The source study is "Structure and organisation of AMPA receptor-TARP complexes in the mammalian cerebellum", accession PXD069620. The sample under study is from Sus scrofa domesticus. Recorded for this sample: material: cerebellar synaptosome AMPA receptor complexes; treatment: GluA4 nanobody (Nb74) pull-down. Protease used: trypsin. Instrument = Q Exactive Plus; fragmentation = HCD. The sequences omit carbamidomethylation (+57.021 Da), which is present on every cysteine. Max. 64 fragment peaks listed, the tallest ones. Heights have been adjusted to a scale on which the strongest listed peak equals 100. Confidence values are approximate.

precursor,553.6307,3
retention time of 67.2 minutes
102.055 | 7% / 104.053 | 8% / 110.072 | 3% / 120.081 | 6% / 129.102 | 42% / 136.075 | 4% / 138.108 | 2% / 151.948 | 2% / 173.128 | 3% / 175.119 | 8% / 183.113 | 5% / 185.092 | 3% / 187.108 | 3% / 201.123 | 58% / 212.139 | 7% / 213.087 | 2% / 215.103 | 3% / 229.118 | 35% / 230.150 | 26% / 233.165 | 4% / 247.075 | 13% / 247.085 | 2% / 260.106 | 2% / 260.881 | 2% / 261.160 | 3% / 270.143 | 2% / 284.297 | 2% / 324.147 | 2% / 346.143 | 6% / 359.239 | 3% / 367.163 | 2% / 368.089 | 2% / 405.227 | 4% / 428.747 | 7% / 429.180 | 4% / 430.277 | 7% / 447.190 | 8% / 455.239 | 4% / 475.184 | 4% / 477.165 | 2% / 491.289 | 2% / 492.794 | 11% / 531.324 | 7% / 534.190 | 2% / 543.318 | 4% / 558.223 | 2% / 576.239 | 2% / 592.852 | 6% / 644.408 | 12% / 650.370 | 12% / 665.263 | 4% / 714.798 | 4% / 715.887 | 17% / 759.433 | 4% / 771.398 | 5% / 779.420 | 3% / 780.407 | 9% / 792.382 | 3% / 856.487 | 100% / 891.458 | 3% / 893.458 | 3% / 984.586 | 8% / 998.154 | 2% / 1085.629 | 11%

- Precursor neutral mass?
  The neutral mass is 1657.870 Da, from (m/z − 1.00728) × 3.

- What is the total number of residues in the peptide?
  Number of residues: 15.

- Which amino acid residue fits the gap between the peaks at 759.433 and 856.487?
  For a gap of 97.054, the match is proline (P), with residue mass 97.053.

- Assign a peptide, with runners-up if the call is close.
    VEMDVTKPDLTAALR | 99%

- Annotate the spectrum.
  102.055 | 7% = immonium E / 104.053 | 8% = immonium M / 110.072 | 3% = ? / 120.081 | 6% = ? / 129.102 | 42% = ? / 136.075 | 4% = ? / 138.108 | 2% = ? / 151.948 | 2% = ? / 173.128 | 3% = ? / 175.119 | 8% = y_1 / 183.113 | 5% = ? / 185.092 | 3% = internal PD-CO / 187.108 | 3% = internal DV-CO / 201.123 | 58% = a_2 / 212.139 | 7% = internal TK-H2O / 213.087 | 2% = internal PD / 215.103 | 3% = internal DV / 229.118 | 35% = b_2 / 230.150 | 26% = internal TK / 233.165 | 4% = ? / 247.075 | 13% = internal MD / 247.085 | 2% = ? / 260.106 | 2% = ? / 260.881 | 2% = ? / 261.160 | 3% = ? / 270.143 | 2% = ? / 284.297 | 2% = ? / 324.147 | 2% = ? / 346.143 | 6% = internal MDV / 359.239 | 3% = y_3 / 367.163 | 2% = ? / 368.089 | 2% = ? / 405.227 | 4% = ? / 428.747 | 7% = y_8 2+ / 429.180 | 4% = ? / 430.277 | 7% = y_4 / 447.190 | 8% = a_4 / 455.239 | 4% = ? / 475.184 | 4% = b_4 / 477.165 | 2% = ? / 491.289 | 2% = ? / 492.794 | 11% = y_9 2+ / 531.324 | 7% = y_5 / 534.190 | 2% = ? / 543.318 | 4% = y_10 2+ / 558.223 | 2% = ? / 576.239 | 2% = ? / 592.852 | 6% = y_11 2+ / 644.408 | 12% = y_6 / 650.370 | 12% = y_12 2+ / 665.263 | 4% = ? / 714.798 | 4% = ? / 715.887 | 17% = y_13 2+ / 759.433 | 4% = y_7 / 771.398 | 5% = y_14-H2O 2+ / 779.420 | 3% = ? / 780.407 | 9% = y_14 2+ / 792.382 | 3% = ? / 856.487 | 100% = y_8 / 891.458 | 3% = ? / 893.458 | 3% = ? / 984.586 | 8% = y_9 / 998.154 | 2% = ? / 1085.629 | 11% = y_10